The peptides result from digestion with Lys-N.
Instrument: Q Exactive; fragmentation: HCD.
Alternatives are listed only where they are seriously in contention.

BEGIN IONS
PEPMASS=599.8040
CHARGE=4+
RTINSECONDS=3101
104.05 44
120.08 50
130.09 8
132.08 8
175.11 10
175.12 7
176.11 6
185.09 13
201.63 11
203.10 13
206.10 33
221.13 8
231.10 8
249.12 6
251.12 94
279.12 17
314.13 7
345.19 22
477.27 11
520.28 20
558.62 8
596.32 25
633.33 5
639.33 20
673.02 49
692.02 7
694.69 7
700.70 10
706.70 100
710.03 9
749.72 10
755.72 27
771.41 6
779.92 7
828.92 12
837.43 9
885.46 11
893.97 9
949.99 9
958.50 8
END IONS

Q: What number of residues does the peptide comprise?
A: It has 20 residues.

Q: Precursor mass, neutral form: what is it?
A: First m/z − 1.00728, then × 4: 2395.187 Da.

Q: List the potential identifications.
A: MFTTELDELRTQLESAERAR (secure, 99%)

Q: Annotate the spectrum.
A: y(18)^3+ (706.70) | a(2) (251.12) | imm. F (120.08) | y(17)^3+ (673.02) | imm. M (104.05) | y(19)^3+ (755.72) | y(15)^3+ (596.32) | y(6)^2+ (345.19) | y(13)^3+ (520.28) | y(16)^3+ (639.33) | b(2) (279.12) | internal-TT (203.10) | internal-TT-18 (185.09) | y(14)-17^2+ (828.92) | y(15)-17^2+ (885.46) | y(3)^2+ (201.63) | y(12)^3+ (477.27) | internal-TT-28 (175.11) | y(15)^2+ (893.97) | y(16)-17^2+ (949.99) | y(14)^2+ (837.43) | y(14)^3+ (558.62) | y(16)^2+ (958.50) | internal-TE (231.10) | internal-FT-28 (221.13) | y(1) (175.12) | y(13)^2+ (779.92) | internal-FT (249.12) | y(13)-17^2+ (771.41)